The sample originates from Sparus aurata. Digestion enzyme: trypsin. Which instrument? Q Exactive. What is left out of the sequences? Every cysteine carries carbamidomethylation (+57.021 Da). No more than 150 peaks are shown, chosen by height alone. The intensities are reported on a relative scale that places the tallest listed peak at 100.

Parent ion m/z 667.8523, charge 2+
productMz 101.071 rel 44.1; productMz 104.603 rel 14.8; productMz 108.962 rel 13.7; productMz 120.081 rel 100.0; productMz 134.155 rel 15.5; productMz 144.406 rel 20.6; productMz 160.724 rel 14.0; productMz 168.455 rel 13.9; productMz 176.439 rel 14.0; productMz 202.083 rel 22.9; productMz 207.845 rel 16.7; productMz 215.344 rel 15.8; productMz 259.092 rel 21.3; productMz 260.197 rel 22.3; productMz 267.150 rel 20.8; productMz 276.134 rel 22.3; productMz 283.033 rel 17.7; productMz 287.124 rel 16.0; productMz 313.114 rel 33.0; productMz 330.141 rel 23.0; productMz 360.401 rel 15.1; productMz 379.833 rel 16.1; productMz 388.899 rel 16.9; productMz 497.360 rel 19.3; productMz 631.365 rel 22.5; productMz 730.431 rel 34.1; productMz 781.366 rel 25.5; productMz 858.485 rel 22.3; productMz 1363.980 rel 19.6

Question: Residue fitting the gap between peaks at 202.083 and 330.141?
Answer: It works out to 128.058, which fits glutamine (Q) (residue mass 128.059).

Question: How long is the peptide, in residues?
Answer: 11 residues long.

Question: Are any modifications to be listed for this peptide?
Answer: Nope.

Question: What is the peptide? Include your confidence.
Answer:
- SNQFQVEELLK [99%]

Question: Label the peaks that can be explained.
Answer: {"101.071": "imm. Q", "120.081": "imm. F", "202.083": "b2", "259.092": "EE internal", "260.197": "y2", "276.134": "QF internal", "313.114": "b3-NH3", "330.141": "b3", "631.365": "y5", "730.431": "y6", "858.485": "y7"}

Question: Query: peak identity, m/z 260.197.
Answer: The peak at m/z 260.197 is the ion y2, which here means the last 2 residues (LK), charge 1+.

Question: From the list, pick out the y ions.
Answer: y2, y5, y6 and y7.

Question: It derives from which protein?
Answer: AIG1-type G domain-containing protein (A0A671UPI2), residues 180 to 190; it is shared, with other genes numbering 8.